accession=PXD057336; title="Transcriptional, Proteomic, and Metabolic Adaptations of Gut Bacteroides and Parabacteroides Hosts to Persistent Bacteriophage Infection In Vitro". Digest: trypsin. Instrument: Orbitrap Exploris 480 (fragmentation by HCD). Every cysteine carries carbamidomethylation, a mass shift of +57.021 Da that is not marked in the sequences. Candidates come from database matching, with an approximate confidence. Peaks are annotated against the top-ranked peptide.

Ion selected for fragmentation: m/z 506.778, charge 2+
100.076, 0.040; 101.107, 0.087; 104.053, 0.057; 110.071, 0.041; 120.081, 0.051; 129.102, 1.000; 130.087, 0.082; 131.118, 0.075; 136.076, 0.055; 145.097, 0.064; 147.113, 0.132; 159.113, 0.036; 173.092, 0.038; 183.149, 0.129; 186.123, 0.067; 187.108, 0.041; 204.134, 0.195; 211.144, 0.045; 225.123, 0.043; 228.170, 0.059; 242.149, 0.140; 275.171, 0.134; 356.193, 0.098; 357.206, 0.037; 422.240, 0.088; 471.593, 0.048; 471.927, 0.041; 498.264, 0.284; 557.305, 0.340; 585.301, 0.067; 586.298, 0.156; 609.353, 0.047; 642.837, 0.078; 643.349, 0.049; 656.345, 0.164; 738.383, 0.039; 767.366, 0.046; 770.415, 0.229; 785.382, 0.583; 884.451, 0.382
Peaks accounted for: 147.11 y_1 +K, 204.13 y_2 +G, 275.17 y_3 +A, 422.24 y_4 +F, 585.30 y_5 +Y, 656.35 y_6 +A, 785.38 y_7 +E, 884.45 y_8 +V, 228.17 b_2 +KV, 738.38 b_6, 129.10 y_1-H2O, 130.09 y_1-NH3, 186.12 y_2-H2O, 187.11 y_2-NH3, 767.37 y_7-H2O, 211.14 b_2-NH3, 101.11 a_1, 498.26 prec-NH3++, 120.08 imm F, 136.08 imm Y
Proposed sequence: KVEAYFAGK (prob. 99%)
Mods: none
Molecular formula: C48H73N11O13
Share of listed intensity explained: 67%
Bond coverage: 8 of 8
Residues the ladder does not order: none